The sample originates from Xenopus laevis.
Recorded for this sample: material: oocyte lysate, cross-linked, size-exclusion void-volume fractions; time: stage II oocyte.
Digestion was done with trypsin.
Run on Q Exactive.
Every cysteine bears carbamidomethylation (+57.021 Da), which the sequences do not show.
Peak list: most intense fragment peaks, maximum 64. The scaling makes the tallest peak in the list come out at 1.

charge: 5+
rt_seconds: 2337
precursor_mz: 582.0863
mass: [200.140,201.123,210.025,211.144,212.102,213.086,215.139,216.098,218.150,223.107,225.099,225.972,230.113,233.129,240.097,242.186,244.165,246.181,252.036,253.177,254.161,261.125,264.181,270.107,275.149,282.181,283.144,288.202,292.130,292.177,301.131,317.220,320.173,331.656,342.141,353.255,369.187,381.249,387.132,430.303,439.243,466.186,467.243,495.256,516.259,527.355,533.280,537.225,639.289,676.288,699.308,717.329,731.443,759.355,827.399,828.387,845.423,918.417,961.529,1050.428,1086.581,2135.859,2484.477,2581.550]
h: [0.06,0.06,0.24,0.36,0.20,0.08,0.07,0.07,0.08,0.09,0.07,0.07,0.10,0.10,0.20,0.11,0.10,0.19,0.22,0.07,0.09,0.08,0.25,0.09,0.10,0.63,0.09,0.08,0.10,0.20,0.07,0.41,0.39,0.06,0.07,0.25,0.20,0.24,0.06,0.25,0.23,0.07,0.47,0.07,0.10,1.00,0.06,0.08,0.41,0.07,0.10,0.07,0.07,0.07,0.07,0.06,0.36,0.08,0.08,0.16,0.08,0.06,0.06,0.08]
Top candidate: RYFDGSGGNNHALQHYQETGFPLAVK
Estimated confidence: probable
Elemental formula: C130H188N38O39
Error: +1.9 ppm
Intensity explained: 54%
Bonds covered: 10 of 25
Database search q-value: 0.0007
Measured neutral mass: 2905.395 Da
Order not shown by the fragments: R1-Y2, D4-G5, S6-Q14, H15-Q17, E18-T19, G20-F21, V25-K26
Marked peaks:
527.36	y5
282.18	int. PLA
467.24	b3
317.22	y3
639.29	b5
320.17	b2
211.14	int. PL
430.30	y4
264.18	y5^2
381.25	int. PLAV
439.24	a3
292.18	a2
246.18	y2
1050.43	b10-H2O
292.13	int. YQ
961.53	y9
731.44	y7
759.36	b14^2
301.13	int. HY